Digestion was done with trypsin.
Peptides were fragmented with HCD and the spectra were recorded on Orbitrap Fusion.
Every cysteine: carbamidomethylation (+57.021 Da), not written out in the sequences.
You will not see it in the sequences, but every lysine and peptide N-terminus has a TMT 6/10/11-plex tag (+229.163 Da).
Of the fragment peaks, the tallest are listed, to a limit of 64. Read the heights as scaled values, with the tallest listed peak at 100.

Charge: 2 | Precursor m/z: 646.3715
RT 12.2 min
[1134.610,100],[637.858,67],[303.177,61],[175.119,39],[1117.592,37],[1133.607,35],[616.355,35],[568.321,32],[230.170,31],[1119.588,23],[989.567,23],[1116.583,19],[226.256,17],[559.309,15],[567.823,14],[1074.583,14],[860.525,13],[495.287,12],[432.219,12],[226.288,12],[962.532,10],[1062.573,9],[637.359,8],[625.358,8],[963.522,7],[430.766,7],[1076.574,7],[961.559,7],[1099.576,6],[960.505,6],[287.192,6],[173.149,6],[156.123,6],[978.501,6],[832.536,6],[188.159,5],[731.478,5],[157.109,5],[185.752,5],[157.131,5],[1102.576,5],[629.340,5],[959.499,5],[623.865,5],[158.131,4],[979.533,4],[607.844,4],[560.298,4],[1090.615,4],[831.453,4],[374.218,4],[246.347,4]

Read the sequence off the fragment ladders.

Charge 2+ and m/z 646.3715 put the neutral mass of the precursor at 1290.728 Da.

y ladder, starting at 19.018 for water plus a proton, read from the C-terminus:
y1 175.119: +156.101 = R
y2 303.177: +128.058 = Q
y3 432.219: +129.042 = E
From: last y ion; to: whole peptide (MH+); difference: 859.52 = residues left unassigned

Reading the b ions from the N-terminus, with a proton (1.007) as the start:
b1 287.192: +286.185 = G with the terminal +229.16
b2 374.218: +87.026 = S
b3 731.478: +357.260 = K(+229.16)
b4 860.525: +129.047 = E
b5 989.567: +129.042 = E
Last b ion to whole peptide (MH+, less water): 284.16 = a gap, perhaps Q + R

The peptide GSKEEQR is the match, with a theoretical mass of 1290.730 Da.

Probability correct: 95%
Fragment matches: 157.109 [y1-H2O], 175.119 [y1], 230.170 [cleaved tag], 287.192 [b1], 303.177 [y2], 374.218 [b2], 430.766 [b4(2+)], 432.219 [y3], 495.287 [b5(2+)], 559.309 [b6(2+)], 637.359 [p-H2O(2+)], 637.858 [p-NH3(2+)], 731.478 [b3], 860.525 [b4], 989.567 [b5]